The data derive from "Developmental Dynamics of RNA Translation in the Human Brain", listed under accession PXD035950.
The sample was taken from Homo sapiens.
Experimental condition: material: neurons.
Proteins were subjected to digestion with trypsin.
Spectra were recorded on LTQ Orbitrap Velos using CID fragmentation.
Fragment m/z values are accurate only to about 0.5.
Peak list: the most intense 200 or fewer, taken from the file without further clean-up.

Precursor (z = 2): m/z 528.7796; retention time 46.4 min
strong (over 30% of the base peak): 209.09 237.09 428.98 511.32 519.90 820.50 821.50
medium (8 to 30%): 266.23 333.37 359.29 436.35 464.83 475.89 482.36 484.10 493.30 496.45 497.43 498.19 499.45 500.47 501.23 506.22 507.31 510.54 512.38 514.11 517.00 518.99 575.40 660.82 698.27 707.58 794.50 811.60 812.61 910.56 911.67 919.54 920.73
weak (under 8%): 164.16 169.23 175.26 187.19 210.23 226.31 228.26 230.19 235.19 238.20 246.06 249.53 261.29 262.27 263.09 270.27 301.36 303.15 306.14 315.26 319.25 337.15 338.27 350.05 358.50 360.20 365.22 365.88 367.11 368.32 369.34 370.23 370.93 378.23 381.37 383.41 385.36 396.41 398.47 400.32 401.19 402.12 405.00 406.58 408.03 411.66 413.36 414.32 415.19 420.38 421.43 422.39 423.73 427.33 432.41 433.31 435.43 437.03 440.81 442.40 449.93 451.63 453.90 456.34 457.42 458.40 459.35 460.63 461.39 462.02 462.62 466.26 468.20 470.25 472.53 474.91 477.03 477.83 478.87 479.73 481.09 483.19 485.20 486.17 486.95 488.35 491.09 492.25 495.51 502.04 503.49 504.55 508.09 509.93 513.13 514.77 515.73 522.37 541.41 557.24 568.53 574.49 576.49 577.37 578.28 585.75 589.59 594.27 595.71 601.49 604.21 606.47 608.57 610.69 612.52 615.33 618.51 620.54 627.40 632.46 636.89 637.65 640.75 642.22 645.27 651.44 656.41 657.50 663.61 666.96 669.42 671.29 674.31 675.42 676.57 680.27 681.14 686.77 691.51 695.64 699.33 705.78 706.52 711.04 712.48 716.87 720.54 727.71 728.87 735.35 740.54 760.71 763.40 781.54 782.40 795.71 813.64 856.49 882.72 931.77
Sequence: HVNMSELVK [99%]
Mods: none | Precursor error: +1.2 ppm | Bonds covered: 6 of 8 | Protein: Microtubule-associated protein 1 light chain 3 alpha (MAP1LC3A, Q9H492) | Location: 57-65 | Taxon: Homo sapiens | Specificity: one end was not made by the enzyme | Order taken from the database: N3-M4, S5-E6
Ions assigned: a2 209.09, b2 237.09, b3-H2O 333.37, y3 359.29, b4 482.36, prec-H2O^2 519.90, y5 575.40, y5 13C 576.49, b6 698.27, b6 13C 699.33, b7-NH3 794.50, b7 811.60, b7 13C 812.61, y7 820.50, y7 13C 821.50, b8 910.56, b8 13C 911.67, y8 919.54, y8 13C 920.73